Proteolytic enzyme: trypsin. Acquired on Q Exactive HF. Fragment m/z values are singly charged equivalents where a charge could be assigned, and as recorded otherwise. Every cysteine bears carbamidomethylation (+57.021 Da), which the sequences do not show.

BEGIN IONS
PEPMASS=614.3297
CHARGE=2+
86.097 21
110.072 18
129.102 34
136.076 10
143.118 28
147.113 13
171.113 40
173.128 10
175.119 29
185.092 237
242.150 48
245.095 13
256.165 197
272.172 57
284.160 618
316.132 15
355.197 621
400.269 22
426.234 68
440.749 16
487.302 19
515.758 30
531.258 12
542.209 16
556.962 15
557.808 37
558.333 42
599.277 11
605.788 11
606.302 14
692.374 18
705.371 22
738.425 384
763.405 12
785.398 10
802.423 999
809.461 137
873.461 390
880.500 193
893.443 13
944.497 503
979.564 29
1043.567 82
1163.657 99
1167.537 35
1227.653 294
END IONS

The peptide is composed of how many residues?
The peptide has 12 residues.

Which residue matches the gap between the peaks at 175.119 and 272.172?
The spacing comes out at 97.053. That corresponds to proline (P), residue mass 97.053.

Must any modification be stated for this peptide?
Yes, as follows: acetylation on the N-terminus and oxidation on M7.

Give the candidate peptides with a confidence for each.
(+42.01)-AAVAAPM(+15.99)ASKPR
Confidence: 0.99

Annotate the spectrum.
m/z 143.118: int(AV-CO)
m/z 171.113: int(AV)
m/z 175.119: y1
m/z 185.092: b2
m/z 242.150: int(AVA)
m/z 245.095: int(PM(+15.99))
m/z 256.165: a3
m/z 272.172: y2
m/z 284.160: b3
m/z 316.132: int(APM(+15.99))
m/z 355.197: b4
m/z 400.269: y3
m/z 426.234: b5
m/z 487.302: y4
m/z 531.258: int(PM(+15.99)ASK)
m/z 557.808: y11^2
m/z 558.333: y5
m/z 705.371: y6
m/z 738.425: y7-CH4SO
m/z 785.398: y7-NH3
m/z 802.423: y7
m/z 809.461: y8-CH4SO
m/z 873.461: y8
m/z 880.500: y9-CH4SO
m/z 944.497: y9
m/z 979.564: y10-CH4SO
m/z 1043.567: y10
m/z 1227.653: precursor

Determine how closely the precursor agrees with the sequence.
That is an error of +0.6 ppm, since the calculated m/z is 614.3293.

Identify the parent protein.
T-complex protein 1 subunit delta (CCT4, Q9LV21), residues 2 to 13.